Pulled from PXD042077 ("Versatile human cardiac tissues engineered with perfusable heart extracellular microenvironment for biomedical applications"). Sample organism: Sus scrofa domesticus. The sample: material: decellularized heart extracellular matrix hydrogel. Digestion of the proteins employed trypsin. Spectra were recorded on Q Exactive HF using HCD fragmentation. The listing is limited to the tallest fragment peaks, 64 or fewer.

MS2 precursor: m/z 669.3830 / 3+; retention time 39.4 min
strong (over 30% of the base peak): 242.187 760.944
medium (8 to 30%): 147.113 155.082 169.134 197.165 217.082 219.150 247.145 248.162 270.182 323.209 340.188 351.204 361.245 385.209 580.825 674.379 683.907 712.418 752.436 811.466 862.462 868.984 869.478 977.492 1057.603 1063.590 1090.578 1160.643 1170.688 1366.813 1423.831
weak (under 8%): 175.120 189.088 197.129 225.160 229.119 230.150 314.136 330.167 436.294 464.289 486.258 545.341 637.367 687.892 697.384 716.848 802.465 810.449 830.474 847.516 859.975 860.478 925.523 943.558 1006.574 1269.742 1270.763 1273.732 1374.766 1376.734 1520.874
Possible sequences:
1. (cam)-VLDTPGPVLNLRPTDITK [fairly high]
Modified residues: carbamidomethylation on the N-terminus
Monoisotopic mass: 2005.1208 Da
Bond coverage: 14 of 17
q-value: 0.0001
Precursor neutral mass: 2005.127 Da
Order taken from the database: P7-V8, P13-D15
Fragment matches:
- 242.187: a2
- 760.944: y14^2+
- 385.209: b3
- 712.418: y13^2+
- 683.907: y12^2+
- 248.162: y2
- 1170.688: y10
- 1057.603: y9
- 811.466: y15^2+
- 270.182: b2
- 361.245: y3
- 674.379: y6
- 1423.831: y13
- 869.478: y16^2+ M+1
- 1366.813: y12
- 351.204: internal PGPV
- 868.984: y16^2+
- 155.082: internal PG
- 147.113: y1
- 1063.590: b10
- 169.134: internal PV-CO
- 217.082: internal DT
- 752.436: y14-NH3^2+
- 860.478: y16-H2O^2+ M+1
- 1520.874: y14
- 943.558: y8
- 229.119: internal LD
- 464.289: internal PGPVL
- 830.474: y7
- 330.167: internal LDT
- 230.150: y2-H2O
- 859.975: y16-H2O^2+
- 486.258: b4
- 925.523: y17^2+
- 197.129: internal PV
- 189.088: internal DT-CO
- 802.465: y15-H2O^2+
- 314.136: internal DTP